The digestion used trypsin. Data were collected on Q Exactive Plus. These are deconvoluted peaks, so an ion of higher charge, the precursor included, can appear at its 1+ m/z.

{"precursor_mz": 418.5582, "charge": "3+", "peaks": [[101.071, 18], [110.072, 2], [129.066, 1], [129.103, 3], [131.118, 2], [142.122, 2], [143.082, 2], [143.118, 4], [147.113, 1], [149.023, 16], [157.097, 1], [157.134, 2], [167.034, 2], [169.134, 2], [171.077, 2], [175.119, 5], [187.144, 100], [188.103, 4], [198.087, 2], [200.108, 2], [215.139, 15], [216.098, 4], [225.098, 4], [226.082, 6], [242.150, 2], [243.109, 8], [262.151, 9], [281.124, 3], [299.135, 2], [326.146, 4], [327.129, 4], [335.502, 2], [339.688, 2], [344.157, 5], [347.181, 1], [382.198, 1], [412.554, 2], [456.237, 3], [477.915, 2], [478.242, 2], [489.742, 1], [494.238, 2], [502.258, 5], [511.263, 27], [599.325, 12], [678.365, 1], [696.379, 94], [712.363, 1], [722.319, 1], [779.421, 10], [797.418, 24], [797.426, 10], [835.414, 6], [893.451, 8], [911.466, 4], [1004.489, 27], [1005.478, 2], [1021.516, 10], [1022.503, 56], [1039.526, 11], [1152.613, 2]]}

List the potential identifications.
TLQNTPSLHSR, probability 0.99

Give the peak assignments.
101.071 → immonium Q
110.072 → immonium H
175.119 → y1
187.144 → a2
188.103 → NT-CO internal
198.087 → NT-H2O internal
200.108 → y3++
215.139 → b2
216.098 → NT internal
225.098 → HS internal
242.150 → LQ internal
243.109 → QN internal
262.151 → y2
326.146 → QNT-H2O internal
339.688 → y6-H2O++
344.157 → QNT internal
347.181 → y9+++
412.554 → precursor-H2O+++
456.237 → y8++
511.263 → y9-H2O++
599.325 → y5
678.365 → y6-H2O
696.379 → y6
779.421 → y7-H2O
797.426 → y7
893.451 → y8-H2O
911.466 → y8
1021.516 → y9-H2O
1022.503 → y9-NH3
1039.526 → y9
1152.613 → y10